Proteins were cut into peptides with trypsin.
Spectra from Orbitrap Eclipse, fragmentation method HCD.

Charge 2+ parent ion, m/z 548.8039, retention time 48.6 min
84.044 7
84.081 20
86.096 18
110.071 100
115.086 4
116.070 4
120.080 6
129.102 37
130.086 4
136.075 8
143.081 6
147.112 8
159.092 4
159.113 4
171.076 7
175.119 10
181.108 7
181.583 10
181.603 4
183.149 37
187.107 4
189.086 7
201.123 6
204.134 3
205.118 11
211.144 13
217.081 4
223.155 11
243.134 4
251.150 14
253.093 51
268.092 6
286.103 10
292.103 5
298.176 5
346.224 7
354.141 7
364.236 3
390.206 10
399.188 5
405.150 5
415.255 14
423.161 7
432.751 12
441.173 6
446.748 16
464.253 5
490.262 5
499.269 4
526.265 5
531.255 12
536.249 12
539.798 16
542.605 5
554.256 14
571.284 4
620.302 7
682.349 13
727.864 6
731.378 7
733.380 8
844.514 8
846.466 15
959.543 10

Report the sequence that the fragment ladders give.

Precursor m/z = 548.8039, charge = 2+, neutral mass = 1095.593 Da.

The y ladder begins at 19.018 (water plus a proton) and is read from the C-terminus:
y2 205.118: +186.100 = a gap, perhaps S + V
y4 415.255: +210.137 = a gap, perhaps L/I + P
y? 844.514: +429.259 = residues not identified by this step
y? 959.543: +115.029 = D
Remainder from the last y ion to MH+: 137.06 = H

The b-ion series, read from the N-terminus, with a start of 1.007 (one proton):
b2 253.093: +252.086 = a gap, perhaps D + H
b3 354.141: +101.048 = T
b4 441.173: +87.032 = S
b5 554.256: +113.083 = L/I
b6 682.349: +128.093 = K

Sequence with mass gaps: HDTSLK[210.137][186.100]. Leu and Ile weigh the same, so both are written L.

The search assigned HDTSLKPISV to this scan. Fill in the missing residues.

210.137: PI, 210.137 by calculation
186.100: SV, 186.100 by calculation
Calculated mass 1095.592 Da; observed 1095.593 Da.

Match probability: 99%
Peaks accounted for:
84.081 Imm-K-NH3
86.096 Imm-L/I
110.071 Imm-H
171.076 internal-TS-H2O
183.149 internal-PI-CO
187.107 y2-H2O
189.086 internal-TS
201.123 internal-SL
205.118 y2
211.144 internal-PI
217.081 internal-DT
253.093 b2
298.176 internal-PIS
354.141 b3
390.206 b7++
415.255 y4
423.161 b4-H2O
441.173 b4
446.748 b8++
490.262 b9++
526.265 a5
536.249 b5-H2O
539.798 precursor-H2O++
554.256 b5
682.349 b6
844.514 y8
959.543 y9